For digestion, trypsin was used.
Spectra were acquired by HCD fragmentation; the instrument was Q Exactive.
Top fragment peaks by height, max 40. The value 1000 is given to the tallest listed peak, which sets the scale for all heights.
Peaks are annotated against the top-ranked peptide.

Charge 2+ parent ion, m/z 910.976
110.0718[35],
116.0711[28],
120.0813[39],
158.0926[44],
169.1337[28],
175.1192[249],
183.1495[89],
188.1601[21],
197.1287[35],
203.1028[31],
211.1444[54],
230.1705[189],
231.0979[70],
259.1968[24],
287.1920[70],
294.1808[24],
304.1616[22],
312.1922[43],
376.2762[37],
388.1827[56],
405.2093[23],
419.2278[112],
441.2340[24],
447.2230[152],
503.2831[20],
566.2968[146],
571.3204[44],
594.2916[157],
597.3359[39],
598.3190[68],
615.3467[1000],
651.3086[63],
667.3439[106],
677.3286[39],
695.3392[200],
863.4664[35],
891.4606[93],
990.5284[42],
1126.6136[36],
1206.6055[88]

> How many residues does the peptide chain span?
14 amino acid residues.

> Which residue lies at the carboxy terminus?
Arginine, i.e. R.

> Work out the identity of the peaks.
175.1192: y_1 +R, 304.1616: y_2 +E, 405.2093: y_3 +T, 615.3467: y_5 +PI, 1126.6136: y_10, 287.1920: b_1 +[TMT6plex]-G, 447.2230: b_2 +C[Carbamidomethyl], 594.2916: b_3 +F, 695.3392: b_4 +T, 891.4606: b_6 +PV, 990.5284: b_7 +V, 1206.6055: b_9 +TD, 158.0926: y_1-NH3, 388.1827: y_3-NH3, 597.3359: y_5-H2O, 598.3190: y_5-NH3, 677.3286: b_4-H2O, 259.1968: a_1, 419.2278: a_2, 566.2968: a_3, 667.3439: a_4, 863.4664: a_6, 169.1337: internal PV-CO, 183.1495: internal PI-CO, 197.1287: internal PV, 203.1028: internal TE-CO, 211.1444: internal PI, 231.0979: internal TE, 294.1808: internal PIT-H2O, 312.1922: internal PIT, 441.2340: internal PITE, 120.0813: imm(F), 230.1705: cleaved tag

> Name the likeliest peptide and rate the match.
* [TMT6plex]-GC[Carbamidomethyl]FTPVVTDPITER	99%

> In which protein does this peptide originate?
Nebulin (Neb, A0A571BF58), residues 7299 to 7312 (not unique: other genes encoding it, 1).

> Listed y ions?
y1, y2, y3, y5 and y10.

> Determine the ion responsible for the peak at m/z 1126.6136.
Peak m/z 1126.6136 -> y_10: the last 10 residues (PVVTDPITER), charge 1+.

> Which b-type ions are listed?
b1, b2, b3, b4, b6, b7 and b9.